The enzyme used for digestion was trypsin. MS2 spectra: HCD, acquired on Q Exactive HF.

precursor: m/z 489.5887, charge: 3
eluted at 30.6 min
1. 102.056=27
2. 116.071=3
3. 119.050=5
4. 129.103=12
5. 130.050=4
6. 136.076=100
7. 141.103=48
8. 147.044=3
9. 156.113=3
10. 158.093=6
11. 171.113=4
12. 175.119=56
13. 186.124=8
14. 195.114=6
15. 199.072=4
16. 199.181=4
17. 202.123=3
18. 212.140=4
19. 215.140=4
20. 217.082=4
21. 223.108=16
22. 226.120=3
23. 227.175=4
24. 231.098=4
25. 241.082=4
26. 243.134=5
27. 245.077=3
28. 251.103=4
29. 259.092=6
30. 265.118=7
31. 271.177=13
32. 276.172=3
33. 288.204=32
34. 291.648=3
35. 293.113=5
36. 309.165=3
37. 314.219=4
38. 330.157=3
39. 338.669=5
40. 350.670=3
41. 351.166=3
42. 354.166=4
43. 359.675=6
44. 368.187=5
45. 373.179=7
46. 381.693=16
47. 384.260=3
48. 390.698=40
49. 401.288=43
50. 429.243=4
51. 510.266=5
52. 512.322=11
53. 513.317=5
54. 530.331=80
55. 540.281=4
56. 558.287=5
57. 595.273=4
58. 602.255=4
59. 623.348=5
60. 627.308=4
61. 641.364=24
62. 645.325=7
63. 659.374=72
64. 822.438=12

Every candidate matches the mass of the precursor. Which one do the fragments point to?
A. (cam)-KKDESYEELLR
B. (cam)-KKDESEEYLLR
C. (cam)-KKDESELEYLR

Option A.

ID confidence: highly likely, 85%
What each peak is:
- imm. E, 102.056
- imm. Y, 136.076
- y(1)-NH3, 158.093
- y(1), 175.119
- b(1), 186.124
- internal-ES-H2O, 199.072
- internal-LL-CO, 199.181
- internal-EL-CO, 215.140
- internal-ES, 217.082
- internal-SY-CO, 223.108
- internal-LL, 227.175
- internal-EE-CO, 231.098
- internal-EE-H2O, 241.082
- internal-EL, 243.134
- internal-DE, 245.077
- internal-SY, 251.103
- internal-EE, 259.092
- internal-YE-CO, 265.118
- y(2)-NH3, 271.177
- y(2), 288.204
- internal-YE, 293.113
- b(2), 314.219
- y(3)-NH3, 384.260
- y(3), 401.288
- b(3), 429.243
- y(4)-H2O, 512.322
- y(4), 530.331
- b(4)-H2O, 540.281
- b(4), 558.287
- b(5)-H2O, 627.308
- y(5)-H2O, 641.364
- b(5), 645.325
- y(5), 659.374
- y(6), 822.438